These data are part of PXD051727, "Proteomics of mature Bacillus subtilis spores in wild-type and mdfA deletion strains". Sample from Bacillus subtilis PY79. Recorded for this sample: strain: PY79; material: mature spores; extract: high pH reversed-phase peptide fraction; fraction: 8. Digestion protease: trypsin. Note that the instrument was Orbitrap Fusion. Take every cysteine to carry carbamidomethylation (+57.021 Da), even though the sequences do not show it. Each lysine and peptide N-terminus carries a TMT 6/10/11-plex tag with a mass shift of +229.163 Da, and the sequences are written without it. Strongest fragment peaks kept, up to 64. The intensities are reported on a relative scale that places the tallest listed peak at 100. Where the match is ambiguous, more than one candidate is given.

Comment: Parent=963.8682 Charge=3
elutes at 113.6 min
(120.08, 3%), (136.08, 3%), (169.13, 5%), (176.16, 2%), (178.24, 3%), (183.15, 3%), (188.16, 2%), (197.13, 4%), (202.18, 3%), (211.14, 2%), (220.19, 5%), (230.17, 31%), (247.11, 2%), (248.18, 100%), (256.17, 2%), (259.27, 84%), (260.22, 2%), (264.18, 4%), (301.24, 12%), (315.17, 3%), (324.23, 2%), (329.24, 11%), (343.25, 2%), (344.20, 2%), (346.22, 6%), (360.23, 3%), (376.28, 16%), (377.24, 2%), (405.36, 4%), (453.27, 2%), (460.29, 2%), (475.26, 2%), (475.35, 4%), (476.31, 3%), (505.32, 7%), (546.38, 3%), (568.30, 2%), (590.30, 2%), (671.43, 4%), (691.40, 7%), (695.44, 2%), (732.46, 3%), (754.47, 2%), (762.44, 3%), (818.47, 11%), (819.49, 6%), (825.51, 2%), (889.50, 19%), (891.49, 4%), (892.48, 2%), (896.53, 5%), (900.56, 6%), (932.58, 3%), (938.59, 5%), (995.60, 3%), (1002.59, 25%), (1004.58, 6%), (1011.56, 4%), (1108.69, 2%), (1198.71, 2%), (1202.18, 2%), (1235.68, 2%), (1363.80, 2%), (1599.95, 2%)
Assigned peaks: 120.08 Imm-F, 136.08 Imm-Y, 230.17 intact tag, 343.25 b1, 344.20 PVF internal, 376.28 y1, 505.32 y2, 671.43 b4, 691.40 y3, 754.47 b5-CH4SO, 762.44 y4, 818.47 b5, 825.51 b6-CH4SO, 889.50 b6, 938.59 b7-CH4SO, 1002.59 b7, 1198.71 b9
Proposed peptide: IQTVM[Oxidation]ALPVFYTYLLEAWEK
Estimated probability: 99%
Modified residues: oxidation on M5
Chemical formula: C133[13C]8H215N25[15N]2O35S
Monoisotopic mass: 2888.5804 Da
Intensity explained: 30%
Measured neutral mass: 2888.583 Da